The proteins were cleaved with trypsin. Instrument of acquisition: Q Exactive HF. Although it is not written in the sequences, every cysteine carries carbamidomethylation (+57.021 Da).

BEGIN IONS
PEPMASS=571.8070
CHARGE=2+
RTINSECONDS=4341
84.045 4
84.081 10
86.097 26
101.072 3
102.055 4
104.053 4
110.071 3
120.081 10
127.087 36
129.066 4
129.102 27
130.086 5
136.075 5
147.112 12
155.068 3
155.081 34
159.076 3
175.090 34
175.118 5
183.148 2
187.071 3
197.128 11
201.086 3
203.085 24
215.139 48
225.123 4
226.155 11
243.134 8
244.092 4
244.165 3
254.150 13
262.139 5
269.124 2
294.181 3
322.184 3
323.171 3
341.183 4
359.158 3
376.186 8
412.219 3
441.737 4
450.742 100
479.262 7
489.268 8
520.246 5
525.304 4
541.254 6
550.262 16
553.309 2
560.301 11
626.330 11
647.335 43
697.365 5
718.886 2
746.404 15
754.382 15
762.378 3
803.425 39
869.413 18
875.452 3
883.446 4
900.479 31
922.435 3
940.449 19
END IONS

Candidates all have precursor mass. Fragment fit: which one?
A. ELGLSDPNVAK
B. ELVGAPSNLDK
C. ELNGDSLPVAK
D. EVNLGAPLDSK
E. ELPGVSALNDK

Choice E, ELPGVSALNDK. Matched b and y ions by option: 4 for A, 6 for B, 4 for C, 1 for D and 11 for E.

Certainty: high, 99%
Assigned peaks: 450.74 -> y9^2+, 215.14 -> a2, 647.34 -> y6, 803.43 -> y8, 127.09 -> internal PG-28, 155.08 -> internal PG, 900.48 -> y9, 129.10 -> y1-18, 86.10 -> Imm-L/I, 746.40 -> y7, 254.15 -> internal PGV, 147.11 -> y1, 560.30 -> y5, 84.08 -> Imm-K-17, 243.13 -> b2, 489.27 -> y4, 376.19 -> y3, 262.14 -> y2, 130.09 -> y1-17, 441.74 -> y9-18^2+, 225.12 -> b2-18, 84.05 -> Imm-E-18, 883.45 -> y9-17, 341.18 -> internal PGVS, 525.30 -> internal PGVSAL, 102.06 -> a1, 412.22 -> internal PGVSA, 359.16 -> y3-17, 159.08 -> internal SA